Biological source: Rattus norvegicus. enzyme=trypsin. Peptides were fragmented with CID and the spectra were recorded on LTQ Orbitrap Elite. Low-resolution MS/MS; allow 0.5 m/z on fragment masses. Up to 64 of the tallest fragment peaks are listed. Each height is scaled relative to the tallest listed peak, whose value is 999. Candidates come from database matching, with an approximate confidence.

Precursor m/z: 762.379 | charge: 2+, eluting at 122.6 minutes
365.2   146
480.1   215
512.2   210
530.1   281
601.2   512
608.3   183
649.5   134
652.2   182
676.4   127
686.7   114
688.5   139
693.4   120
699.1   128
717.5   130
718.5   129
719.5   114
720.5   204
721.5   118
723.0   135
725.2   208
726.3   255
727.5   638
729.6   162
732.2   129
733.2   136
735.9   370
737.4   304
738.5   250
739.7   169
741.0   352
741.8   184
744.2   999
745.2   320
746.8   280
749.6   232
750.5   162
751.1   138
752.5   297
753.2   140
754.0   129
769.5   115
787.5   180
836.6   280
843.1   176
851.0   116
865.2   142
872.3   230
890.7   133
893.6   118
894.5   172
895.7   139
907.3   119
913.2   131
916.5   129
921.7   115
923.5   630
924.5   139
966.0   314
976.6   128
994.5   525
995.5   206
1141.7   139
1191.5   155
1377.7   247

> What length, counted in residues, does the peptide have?
13 residues in total.

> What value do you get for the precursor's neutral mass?
1522.743 Da, i.e. (m/z − 1.00728) × 2.

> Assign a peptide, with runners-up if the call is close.
[Gln->pyro-Glu]-QIGTFASVEQFWK
Confidence: almost certain

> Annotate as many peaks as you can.
y3+ = 480.1 | y4+ = 608.3 | y5+ = 737.4 | y6+ = 836.6 | y7+ = 923.5 | y8+ = 994.5 | y9+ = 1141.7 | b5+ = 530.1 | b6+ = 601.2 | b7+ = 688.5 | b8+ = 787.5 | b9+ = 916.5 | b11+ = 1191.5 | b12+ = 1377.7 | b4-H2O+ = 365.2 | b5-H2O+ = 512.2 | b8-H2O+ = 769.5 | y7+ isotope = 924.5 | y8+ isotope = 995.5

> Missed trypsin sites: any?
Count: 0.